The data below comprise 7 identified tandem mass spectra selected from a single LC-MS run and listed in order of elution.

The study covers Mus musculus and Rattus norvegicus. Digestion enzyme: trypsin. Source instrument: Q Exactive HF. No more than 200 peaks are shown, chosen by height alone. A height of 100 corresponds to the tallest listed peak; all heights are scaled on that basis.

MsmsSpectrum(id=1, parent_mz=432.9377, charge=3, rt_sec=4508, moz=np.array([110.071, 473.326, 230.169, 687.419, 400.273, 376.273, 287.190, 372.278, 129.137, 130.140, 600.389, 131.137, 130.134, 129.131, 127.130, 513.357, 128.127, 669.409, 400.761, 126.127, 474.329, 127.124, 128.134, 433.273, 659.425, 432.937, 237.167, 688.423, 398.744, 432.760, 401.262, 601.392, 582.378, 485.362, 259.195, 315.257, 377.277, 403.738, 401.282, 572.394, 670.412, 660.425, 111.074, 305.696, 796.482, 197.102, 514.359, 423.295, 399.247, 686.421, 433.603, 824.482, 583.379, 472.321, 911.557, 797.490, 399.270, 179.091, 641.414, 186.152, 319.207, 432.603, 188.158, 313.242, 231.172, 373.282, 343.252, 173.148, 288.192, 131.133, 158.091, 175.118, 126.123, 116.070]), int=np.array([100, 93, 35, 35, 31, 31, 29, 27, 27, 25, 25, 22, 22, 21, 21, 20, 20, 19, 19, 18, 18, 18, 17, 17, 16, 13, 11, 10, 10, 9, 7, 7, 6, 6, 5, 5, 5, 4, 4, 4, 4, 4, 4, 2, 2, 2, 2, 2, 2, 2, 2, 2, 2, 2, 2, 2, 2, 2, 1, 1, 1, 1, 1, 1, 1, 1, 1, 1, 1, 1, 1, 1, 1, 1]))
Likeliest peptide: (tmt)-GILSSHPK(tmt)
Match probability: 0.99
Formula: C53[13C]8H103N13[15N]2O15; Calculated monoisotopic mass: 1295.7967 Da; Mass error: -4.2 ppm; Explained intensity: 91%; Bonds covered: 7 of 7; Residues whose order the peaks leave open: none
Explained peaks: immonium H at 110.071, immonium H isotope at 111.074, reporter ion at 126.123, reporter ion at 126.127, reporter ion at 127.124, reporter ion at 127.130, reporter ion at 128.127, reporter ion at 128.134, reporter ion at 129.131, reporter ion at 129.137, reporter ion at 130.134, reporter ion at 130.140, reporter ion at 131.133, reporter ion at 131.137, whole tag at 230.169, whole tag isotope at 231.172, y2++ at 237.167, a1 at 259.195, b1 at 287.190, b1 isotope at 288.192, y3++ at 305.696, a2 at 372.278, a2 isotope at 373.282, y1 at 376.273, y1 isotope at 377.277, b2 at 400.273, b6-H2O++ at 403.738, precursor+++ at 432.937, precursor+++ isotope at 433.273, precursor+++ 2nd isotope at 433.603, y2 at 473.326, y2 isotope at 474.329, a3 at 485.362, b3 at 513.357, b3 isotope at 514.359, a4 at 572.394, b4-H2O at 582.378, b4-H2O isotope at 583.379, b4 at 600.389, b4 isotope at 601.392, a5 at 659.425, a5 isotope at 660.425, b5-H2O at 669.409, b5-H2O isotope at 670.412, b5 at 687.419, b5 isotope at 688.423, a6 at 796.482, a6 isotope at 797.490, b6 at 824.482

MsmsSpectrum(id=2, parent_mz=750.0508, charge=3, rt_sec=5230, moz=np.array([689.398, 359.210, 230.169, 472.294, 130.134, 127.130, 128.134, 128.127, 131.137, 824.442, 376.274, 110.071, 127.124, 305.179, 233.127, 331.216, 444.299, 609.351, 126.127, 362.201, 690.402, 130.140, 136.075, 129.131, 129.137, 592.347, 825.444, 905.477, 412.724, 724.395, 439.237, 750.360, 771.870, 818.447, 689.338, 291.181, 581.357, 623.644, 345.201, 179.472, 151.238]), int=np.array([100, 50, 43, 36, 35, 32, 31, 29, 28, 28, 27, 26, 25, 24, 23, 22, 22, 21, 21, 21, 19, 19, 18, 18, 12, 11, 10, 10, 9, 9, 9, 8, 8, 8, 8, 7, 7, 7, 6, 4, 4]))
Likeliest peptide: (tmt)-ELHNTPYGTTSEPSEK(tmt)
Match probability: 0.99
Formula: C92[13C]8H156N22[15N]2O34; Calculated monoisotopic mass: 2247.1425 Da; Mass error: -5.3 ppm; Explained intensity: 91%; Bonds covered: 10 of 15; Residues whose order the peaks leave open: P6-T10, S14-E15
Explained peaks: immonium H at 110.071, reporter ion at 126.127, reporter ion at 127.124, reporter ion at 127.130, reporter ion at 128.127, reporter ion at 128.134, reporter ion at 129.131, reporter ion at 129.137, reporter ion at 130.134, reporter ion at 130.140, reporter ion at 131.137, immonium Y at 136.075, whole tag at 230.169, b3++ at 305.179, a1 at 331.216, y4++ at 345.201, b1 at 359.210, b4++ at 362.201, y1 at 376.274, b5++ at 412.724, a2 at 444.299, b2 at 472.294, a3 at 581.357, y3 at 592.347, b3 at 609.351, y4 at 689.398, y4 isotope at 690.402, b12-NH3++ at 771.870, y5 at 818.447, b5 at 824.442, b5 isotope at 825.444, y6 at 905.477

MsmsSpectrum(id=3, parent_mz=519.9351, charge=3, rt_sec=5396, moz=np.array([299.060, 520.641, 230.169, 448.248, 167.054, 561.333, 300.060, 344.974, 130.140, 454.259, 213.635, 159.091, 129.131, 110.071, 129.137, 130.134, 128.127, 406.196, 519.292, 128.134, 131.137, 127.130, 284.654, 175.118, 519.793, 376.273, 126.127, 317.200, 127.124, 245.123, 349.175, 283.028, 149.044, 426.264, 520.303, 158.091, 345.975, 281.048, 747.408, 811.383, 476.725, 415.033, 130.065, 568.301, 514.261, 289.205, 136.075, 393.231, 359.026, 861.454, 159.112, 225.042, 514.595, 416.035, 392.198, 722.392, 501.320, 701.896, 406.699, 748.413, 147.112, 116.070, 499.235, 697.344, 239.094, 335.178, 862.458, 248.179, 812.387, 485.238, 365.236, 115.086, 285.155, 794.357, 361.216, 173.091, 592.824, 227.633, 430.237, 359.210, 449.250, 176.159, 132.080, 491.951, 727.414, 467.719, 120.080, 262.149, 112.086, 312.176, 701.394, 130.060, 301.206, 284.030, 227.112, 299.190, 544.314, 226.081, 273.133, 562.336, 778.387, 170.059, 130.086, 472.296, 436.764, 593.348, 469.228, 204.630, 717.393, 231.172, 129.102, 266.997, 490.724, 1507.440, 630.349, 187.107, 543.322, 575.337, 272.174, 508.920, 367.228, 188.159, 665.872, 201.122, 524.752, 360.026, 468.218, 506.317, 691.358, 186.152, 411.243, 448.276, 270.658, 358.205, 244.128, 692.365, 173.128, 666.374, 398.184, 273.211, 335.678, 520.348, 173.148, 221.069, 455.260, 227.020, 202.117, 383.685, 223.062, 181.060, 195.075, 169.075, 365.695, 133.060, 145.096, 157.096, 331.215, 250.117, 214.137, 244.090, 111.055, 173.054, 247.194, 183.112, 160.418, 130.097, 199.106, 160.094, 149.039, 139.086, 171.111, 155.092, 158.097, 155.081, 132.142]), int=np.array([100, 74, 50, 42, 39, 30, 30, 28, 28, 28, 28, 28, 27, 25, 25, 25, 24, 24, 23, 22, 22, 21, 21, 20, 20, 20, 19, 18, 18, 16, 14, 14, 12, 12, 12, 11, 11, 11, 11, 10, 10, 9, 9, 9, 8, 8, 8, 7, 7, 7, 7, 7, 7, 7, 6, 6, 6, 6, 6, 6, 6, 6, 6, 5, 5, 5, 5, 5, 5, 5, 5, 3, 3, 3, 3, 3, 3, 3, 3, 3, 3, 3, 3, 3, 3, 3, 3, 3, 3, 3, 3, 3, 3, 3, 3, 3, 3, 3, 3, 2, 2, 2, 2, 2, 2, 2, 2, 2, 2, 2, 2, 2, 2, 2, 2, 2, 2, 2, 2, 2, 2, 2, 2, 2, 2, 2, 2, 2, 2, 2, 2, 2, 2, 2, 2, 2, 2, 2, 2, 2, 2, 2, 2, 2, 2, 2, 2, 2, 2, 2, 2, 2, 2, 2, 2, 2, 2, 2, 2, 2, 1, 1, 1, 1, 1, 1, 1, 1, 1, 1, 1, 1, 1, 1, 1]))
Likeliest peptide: (tmt)-SHNENWLSVSR
Match probability: 0.99
Formula: C64[13C]4H105N20[15N]O21; Calculated monoisotopic mass: 1556.7898 Da; Mass error: -4.1 ppm; Explained intensity: 50%; Bonds covered: 10 of 10; Residues whose order the peaks leave open: none
Explained peaks: immonium H at 110.071, immonium R-NH3 at 112.086, reporter ion at 126.127, reporter ion at 127.124, reporter ion at 127.130, reporter ion at 128.127, reporter ion at 128.134, reporter ion at 129.131, reporter ion at 129.137, reporter ion at 130.134, reporter ion at 130.140, reporter ion at 131.137, reporter ion isotope at 132.142, y1-NH3 at 158.091, immonium W at 159.091, internal SV-CO at 159.112, immonium W isotope at 160.094, internal LS-CO at 173.128, y1 at 175.118, internal LS-H2O at 183.112, internal SV at 187.107, internal LS at 201.122, internal NE-H2O at 226.081, b2++ at 227.633, whole tag at 230.169, whole tag isotope at 231.172, internal NE at 244.090, y2-NH3 at 245.123, y2 at 262.149, b3++ at 284.654, b3++ isotope at 285.155, a1 at 289.205, b1 at 317.200, b4++ at 349.175, y3 at 361.216, y6-NH3++ at 365.695, b5++ at 406.196, b5++ isotope at 406.699, a2 at 426.264, y4-H2O at 430.237, y4 at 448.248, y4 isotope at 449.250, b2 at 454.259, b2 isotope at 455.260, b6-NH3++ at 490.724, b6++ at 499.235, precursor-NH3+++ at 514.261, precursor-NH3+++ isotope at 514.595, y5-H2O at 543.322, y5 at 561.333, y5 isotope at 562.336, b3 at 568.301, b4 at 697.344, y6 at 747.408, y6 isotope at 748.413, b5-NH3 at 794.357, b5 at 811.383, b5 isotope at 812.387, y7 at 861.454, y7 isotope at 862.458

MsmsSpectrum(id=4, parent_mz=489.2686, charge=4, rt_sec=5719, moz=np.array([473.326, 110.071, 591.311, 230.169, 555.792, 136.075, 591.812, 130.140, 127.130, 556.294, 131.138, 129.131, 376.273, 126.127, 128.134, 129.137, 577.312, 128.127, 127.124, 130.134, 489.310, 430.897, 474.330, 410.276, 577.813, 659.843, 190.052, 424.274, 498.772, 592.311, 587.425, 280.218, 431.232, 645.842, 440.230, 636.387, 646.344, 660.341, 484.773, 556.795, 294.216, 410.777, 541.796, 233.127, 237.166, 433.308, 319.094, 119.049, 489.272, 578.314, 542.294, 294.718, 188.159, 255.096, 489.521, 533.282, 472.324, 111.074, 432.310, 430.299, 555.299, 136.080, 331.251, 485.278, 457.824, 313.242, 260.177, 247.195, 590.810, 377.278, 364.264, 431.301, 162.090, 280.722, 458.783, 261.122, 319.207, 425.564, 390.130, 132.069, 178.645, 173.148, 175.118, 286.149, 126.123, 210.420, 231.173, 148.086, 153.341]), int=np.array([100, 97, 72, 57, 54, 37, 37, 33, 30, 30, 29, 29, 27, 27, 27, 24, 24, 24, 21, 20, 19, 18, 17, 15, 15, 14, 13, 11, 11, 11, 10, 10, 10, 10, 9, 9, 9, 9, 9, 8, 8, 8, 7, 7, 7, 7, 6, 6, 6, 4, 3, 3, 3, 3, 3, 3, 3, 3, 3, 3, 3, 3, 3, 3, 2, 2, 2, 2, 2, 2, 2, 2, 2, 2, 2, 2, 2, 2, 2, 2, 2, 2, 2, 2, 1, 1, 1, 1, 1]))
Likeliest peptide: (tmt)-K(tmt)PYC(mmts)NAHYPK(tmt)
Match probability: 0.99
Formula: C81[13C]12H143N18[15N]3O20S2; Calculated monoisotopic mass: 1953.0573 Da; Mass error: -6.2 ppm; Explained intensity: 78%; Bonds covered: 8 of 9; Residues whose order the peaks leave open: P2-Y3
Explained peaks: immonium H at 110.071, immonium H isotope at 111.074, reporter ion at 126.123, reporter ion at 126.127, reporter ion at 127.124, reporter ion at 127.130, reporter ion at 128.127, reporter ion at 128.134, reporter ion at 129.131, reporter ion at 129.137, reporter ion at 130.134, reporter ion at 130.140, reporter ion at 131.138, immonium Y at 136.075, whole tag at 230.169, whole tag isotope at 231.173, internal PY-CO at 233.127, y2++ at 237.166, internal PY at 261.122, b1++ at 294.216, b1++ isotope at 294.718, y1 at 376.273, y1 isotope at 377.278, b3++ at 424.274, b7+++ at 440.230, y2 at 473.326, y2 isotope at 474.330, precursor++++ at 489.272, precursor++++ isotope at 489.521, b4++ at 498.772, b5++ at 555.792, b5++ isotope at 556.294, b5++ 2nd isotope at 556.795, b1 at 587.425, b6++ at 591.311, b6++ isotope at 591.812, b6++ 2nd isotope at 592.311, y3 at 636.387, b7++ at 659.843, b7++ isotope at 660.341

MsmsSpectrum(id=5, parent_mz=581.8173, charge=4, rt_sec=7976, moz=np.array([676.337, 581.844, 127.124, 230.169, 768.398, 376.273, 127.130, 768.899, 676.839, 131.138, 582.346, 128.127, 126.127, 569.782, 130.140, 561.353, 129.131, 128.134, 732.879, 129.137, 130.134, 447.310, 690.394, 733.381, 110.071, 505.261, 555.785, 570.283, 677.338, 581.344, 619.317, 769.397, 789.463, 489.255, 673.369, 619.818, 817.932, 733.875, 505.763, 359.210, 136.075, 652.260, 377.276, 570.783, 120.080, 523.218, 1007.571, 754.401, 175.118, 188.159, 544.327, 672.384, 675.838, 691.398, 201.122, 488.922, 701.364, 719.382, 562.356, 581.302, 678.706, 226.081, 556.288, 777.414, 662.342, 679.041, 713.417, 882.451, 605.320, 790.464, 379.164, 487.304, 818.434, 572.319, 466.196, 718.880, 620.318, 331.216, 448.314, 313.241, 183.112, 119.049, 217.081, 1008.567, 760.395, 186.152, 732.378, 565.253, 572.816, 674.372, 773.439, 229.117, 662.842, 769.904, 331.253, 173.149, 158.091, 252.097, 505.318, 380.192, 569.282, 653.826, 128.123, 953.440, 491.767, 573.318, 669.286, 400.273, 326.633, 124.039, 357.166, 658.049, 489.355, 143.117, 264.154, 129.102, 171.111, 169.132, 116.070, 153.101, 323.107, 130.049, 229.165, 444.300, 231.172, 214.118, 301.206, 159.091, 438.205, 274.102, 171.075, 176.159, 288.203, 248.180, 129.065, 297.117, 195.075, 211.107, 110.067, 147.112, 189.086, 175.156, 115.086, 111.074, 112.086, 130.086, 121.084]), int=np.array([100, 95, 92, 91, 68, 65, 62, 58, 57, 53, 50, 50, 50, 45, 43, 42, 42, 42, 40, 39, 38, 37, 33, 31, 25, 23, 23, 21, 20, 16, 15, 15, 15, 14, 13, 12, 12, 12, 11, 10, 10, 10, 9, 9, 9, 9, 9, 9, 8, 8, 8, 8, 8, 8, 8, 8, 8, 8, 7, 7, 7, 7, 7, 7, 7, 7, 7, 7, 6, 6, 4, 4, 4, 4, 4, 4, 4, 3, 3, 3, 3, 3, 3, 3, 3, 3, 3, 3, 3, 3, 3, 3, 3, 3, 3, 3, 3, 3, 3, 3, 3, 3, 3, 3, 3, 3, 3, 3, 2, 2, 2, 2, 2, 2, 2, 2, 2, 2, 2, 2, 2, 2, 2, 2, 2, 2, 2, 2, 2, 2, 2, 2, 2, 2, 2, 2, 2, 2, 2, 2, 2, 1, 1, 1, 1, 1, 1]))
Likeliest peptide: (tmt)-C(mmts)SGEK(tmt)EVNLAVENAK(tmt)
Match probability: 0.99
Formula: C90[13C]12H173N22[15N]3O31S2; Calculated monoisotopic mass: 2323.2484 Da; Mass error: -3.6 ppm; Explained intensity: 74%; Bonds covered: 14 of 14; Residues whose order the peaks leave open: none
Explained peaks: reporter ion at 126.127, reporter ion at 127.124, reporter ion at 127.130, reporter ion at 128.123, reporter ion at 128.127, reporter ion at 128.134, reporter ion at 129.131, reporter ion at 129.137, reporter ion at 130.134, reporter ion at 130.140, reporter ion at 131.138, internal AV-CO at 143.117, internal AV at 171.111, internal EV-CO at 201.122, internal EV-H2O at 211.107, internal VN at 214.118, internal EV at 229.117, whole tag at 230.169, whole tag isotope at 231.172, internal SGE at 274.102, y1 at 376.273, y1 isotope at 377.276, b1 at 379.164, a2 at 438.205, y2 at 447.310, y2 isotope at 448.314, b2 at 466.196, internal EK(tmt) at 487.304, b5++ at 505.261, b5++ isotope at 505.763, b3 at 523.218, internal GEK(tmt) at 544.327, y3 at 561.353, y3 isotope at 562.356, b6++ at 569.782, b6++ isotope at 570.283, b6++ 2nd isotope at 570.783, b7++ at 619.317, b7++ isotope at 619.818, b7++ 2nd isotope at 620.318, b4 at 652.260, y4-H2O at 672.384, y4-NH3 at 673.369, y4-NH3 isotope at 674.372, b8++ at 676.337, b8++ isotope at 676.839, b8++ 2nd isotope at 677.338, y4 at 690.394, y4 isotope at 691.398, b9++ at 732.879, b9++ isotope at 733.381, b10++ at 768.398, b10++ isotope at 768.899, b10++ 2nd isotope at 769.397, b10++ 3rd isotope at 769.904, y5 at 789.463, y5 isotope at 790.464, b11++ at 817.932, b11++ isotope at 818.434, b12++ at 882.451

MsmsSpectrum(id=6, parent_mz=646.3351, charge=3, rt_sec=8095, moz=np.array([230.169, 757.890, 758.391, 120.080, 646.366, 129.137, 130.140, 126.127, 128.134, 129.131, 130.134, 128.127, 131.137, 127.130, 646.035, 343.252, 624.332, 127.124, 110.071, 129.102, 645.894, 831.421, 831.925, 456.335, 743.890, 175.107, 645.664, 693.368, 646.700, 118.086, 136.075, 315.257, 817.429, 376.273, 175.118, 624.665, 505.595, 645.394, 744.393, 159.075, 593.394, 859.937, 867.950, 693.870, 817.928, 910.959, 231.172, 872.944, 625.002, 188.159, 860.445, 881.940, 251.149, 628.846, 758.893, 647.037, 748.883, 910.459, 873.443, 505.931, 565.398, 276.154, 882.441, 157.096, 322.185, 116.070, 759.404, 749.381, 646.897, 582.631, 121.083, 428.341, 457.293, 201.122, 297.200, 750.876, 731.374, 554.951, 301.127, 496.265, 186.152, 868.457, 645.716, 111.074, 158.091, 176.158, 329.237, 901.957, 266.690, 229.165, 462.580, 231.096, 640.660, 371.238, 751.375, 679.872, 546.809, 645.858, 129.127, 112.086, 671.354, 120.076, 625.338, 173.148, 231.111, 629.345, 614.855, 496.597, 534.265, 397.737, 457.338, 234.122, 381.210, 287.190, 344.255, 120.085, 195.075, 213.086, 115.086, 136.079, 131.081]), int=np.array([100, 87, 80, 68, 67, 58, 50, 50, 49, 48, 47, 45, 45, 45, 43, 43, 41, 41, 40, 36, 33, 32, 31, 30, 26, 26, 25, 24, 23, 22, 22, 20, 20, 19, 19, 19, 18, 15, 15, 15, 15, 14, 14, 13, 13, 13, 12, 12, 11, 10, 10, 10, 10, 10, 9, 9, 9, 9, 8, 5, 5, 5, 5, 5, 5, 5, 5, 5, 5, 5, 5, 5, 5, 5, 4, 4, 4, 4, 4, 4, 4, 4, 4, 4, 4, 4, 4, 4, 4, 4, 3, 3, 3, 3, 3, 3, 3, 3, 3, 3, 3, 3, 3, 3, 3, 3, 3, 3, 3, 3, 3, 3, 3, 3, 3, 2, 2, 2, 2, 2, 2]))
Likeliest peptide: (tmt)-LLHYNRTEEEFTGV
Match probability: 0.99
Formula: C84[13C]4H134N21[15N]O27; Calculated monoisotopic mass: 1935.9893 Da; Mass error: -3.0 ppm; Explained intensity: 67%; Bonds covered: 9 of 13; Residues whose order the peaks leave open: Y4-E8
Explained peaks: immonium H at 110.071, immonium H isotope at 111.074, immonium R-NH3 at 112.086, y1 at 118.086, immonium F at 120.080, immonium F isotope at 121.083, reporter ion at 126.127, reporter ion at 127.124, reporter ion at 127.130, reporter ion at 128.127, reporter ion at 128.134, reporter ion at 129.127, reporter ion at 129.131, reporter ion at 129.137, reporter ion at 130.134, reporter ion at 130.140, internal TG-CO at 131.081, reporter ion at 131.137, immonium Y at 136.075, y2-H2O at 157.096, internal TG at 159.075, y2 at 175.107, internal TE-H2O at 213.086, whole tag at 230.169, internal TE at 231.096, whole tag isotope at 231.172, internal LH at 251.149, y3 at 276.154, b3++ at 297.200, internal HY at 301.127, a1 at 315.257, b1 at 343.252, b1 isotope at 344.255, a2 at 428.341, b2 at 456.335, b2 isotope at 457.338, a3 at 565.398, b3 at 593.394, b8++ at 628.846, b8++ isotope at 629.345, precursor-NH3+++ at 640.660, b9++ at 693.368, b9++ isotope at 693.870, b10-H2O++ at 748.883, b10-H2O++ isotope at 749.381, b10++ at 757.890, b10++ isotope at 758.391, b10++ 2nd isotope at 758.893, b11++ at 831.421, b11++ isotope at 831.925, b12-H2O++ at 872.944, b12-H2O++ isotope at 873.443, b12++ at 881.940, b12++ isotope at 882.441, b13++ at 910.459, b13++ isotope at 910.959

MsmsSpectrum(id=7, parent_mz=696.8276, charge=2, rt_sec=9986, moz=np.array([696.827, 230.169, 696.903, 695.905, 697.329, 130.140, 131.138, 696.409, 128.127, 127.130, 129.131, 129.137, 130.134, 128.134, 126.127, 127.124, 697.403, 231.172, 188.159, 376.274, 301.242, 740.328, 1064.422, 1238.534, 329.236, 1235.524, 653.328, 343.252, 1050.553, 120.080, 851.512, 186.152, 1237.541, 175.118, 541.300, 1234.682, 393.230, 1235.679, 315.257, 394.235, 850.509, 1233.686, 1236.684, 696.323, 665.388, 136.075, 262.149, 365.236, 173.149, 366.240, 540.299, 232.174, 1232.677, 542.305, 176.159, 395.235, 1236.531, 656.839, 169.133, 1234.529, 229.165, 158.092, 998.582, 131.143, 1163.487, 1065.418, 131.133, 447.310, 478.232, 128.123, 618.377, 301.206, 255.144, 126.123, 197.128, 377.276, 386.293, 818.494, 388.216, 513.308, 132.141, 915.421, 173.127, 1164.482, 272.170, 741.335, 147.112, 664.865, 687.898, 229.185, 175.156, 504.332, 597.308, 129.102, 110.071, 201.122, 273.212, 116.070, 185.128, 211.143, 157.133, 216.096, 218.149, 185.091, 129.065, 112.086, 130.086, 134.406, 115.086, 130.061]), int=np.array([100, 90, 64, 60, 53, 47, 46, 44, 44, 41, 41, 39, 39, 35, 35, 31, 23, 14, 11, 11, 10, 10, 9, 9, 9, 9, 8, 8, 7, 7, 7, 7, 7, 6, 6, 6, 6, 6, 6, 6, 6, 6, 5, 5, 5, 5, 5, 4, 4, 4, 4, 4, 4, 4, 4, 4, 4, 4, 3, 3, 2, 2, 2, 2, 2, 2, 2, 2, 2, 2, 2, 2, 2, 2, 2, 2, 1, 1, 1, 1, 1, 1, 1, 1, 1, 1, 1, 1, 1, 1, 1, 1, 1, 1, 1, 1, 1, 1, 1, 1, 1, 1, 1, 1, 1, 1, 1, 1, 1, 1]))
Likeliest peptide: (tmt)-VC(mmts)FDC(mmts)GAK(tmt)
Match probability: 0.99
Formula: C53[13C]8H99N11[15N]2O15S4; Calculated monoisotopic mass: 1391.6476 Da; Mass error: -5.0 ppm; Explained intensity: 63%; Bonds covered: 6 of 7; Residues whose order the peaks leave open: F3-D4
Explained peaks: immonium F at 120.080, reporter ion at 126.123, reporter ion at 126.127, reporter ion at 127.124, reporter ion at 127.130, reporter ion at 128.123, reporter ion at 128.127, reporter ion at 128.134, reporter ion at 129.131, reporter ion at 129.137, reporter ion at 130.134, reporter ion at 130.140, reporter ion at 131.133, reporter ion at 131.138, reporter ion at 131.143, reporter ion isotope at 132.141, whole tag at 230.169, whole tag isotope at 231.172, whole tag 2nd isotope at 232.174, a1 at 301.242, b1 at 329.236, y1 at 376.274, y1 isotope at 377.276, y2 at 447.310, b2 at 478.232, y3 at 504.332, a3 at 597.308, y4 at 653.328, precursor++ at 696.827, precursor++ isotope at 697.329, b4 at 740.328, b4 isotope at 741.335, y6 at 915.421, y7 at 1064.422, y7 isotope at 1065.418